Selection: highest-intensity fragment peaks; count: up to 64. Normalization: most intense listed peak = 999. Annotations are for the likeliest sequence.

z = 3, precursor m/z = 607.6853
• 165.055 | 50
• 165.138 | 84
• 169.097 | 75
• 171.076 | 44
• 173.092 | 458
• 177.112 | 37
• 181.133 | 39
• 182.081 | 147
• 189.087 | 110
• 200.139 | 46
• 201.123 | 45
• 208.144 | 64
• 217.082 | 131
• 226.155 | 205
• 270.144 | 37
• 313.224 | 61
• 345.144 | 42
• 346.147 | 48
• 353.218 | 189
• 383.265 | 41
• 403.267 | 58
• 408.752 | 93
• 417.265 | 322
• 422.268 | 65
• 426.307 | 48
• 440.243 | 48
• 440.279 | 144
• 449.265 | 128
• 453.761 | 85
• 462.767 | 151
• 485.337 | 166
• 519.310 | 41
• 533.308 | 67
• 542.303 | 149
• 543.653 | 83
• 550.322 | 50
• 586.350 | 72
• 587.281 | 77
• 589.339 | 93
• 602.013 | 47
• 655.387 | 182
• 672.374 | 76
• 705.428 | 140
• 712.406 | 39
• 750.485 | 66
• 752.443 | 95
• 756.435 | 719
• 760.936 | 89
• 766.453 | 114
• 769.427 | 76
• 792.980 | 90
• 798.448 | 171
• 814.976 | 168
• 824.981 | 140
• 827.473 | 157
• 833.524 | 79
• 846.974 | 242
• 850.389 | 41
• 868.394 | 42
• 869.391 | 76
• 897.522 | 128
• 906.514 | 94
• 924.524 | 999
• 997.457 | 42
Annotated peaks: y2 173.09 | y6 542.30 | y7 655.39 | y8 756.44 | y9 827.47 | y10 924.52 | y10^2 462.77 | y16^2 798.45 | y17^2 846.97 | b2 226.16 | b7 750.49 | b8 897.52 | b8^2 449.27 | b10^2 533.31 | b16^2 824.98 | y10-18 906.51 | y10-18^2 453.76 | y16-64^2 766.45 | y17-64^2 814.98 | b2-18 208.14 | b8-64 833.52 | precursor-64^3 586.35 | precursor-17^3 602.01 | int. PA 169.10 | int. SL 201.12 | int. PAT 270.14 | int. PKVSLM(+15.99) 672.37
Suggested sequence: KPPKVSLM(+15.99)PATLARAAPG
Conf.: 99%
PTMs: oxidation on M8 | Formula: C81H141N23O22S | Theoretical neutral mass: 1820.0342 Da | Precursor error: -0.1 ppm | Intensity explained: 61% | Bond coverage: 9 of 17 | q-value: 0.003 | From protein: Tapasin (TAPBP, O15533) | Position in protein: 290-307

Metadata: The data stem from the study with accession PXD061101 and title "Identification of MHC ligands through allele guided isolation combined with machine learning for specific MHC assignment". Source organism: Homo sapiens. W6/32 immunoprecipitation of MHC class I from CHAPS lysates, TFA elution, split onto C18 Sep-Pak with 5/20/35/50% ACN or sequential elution, C18 desalting; nanoLC (EASY-nLC 1200, C18-AQ, 44 min) on Orbitrap Exploris 480 / Q Exactive, DDA. Experimental condition: strain: LP-1; material: cell line MHC class I immunopeptides; extract: 20% acetonitrile C18 elution. There was no protease digestion in this experiment. These are HCD spectra.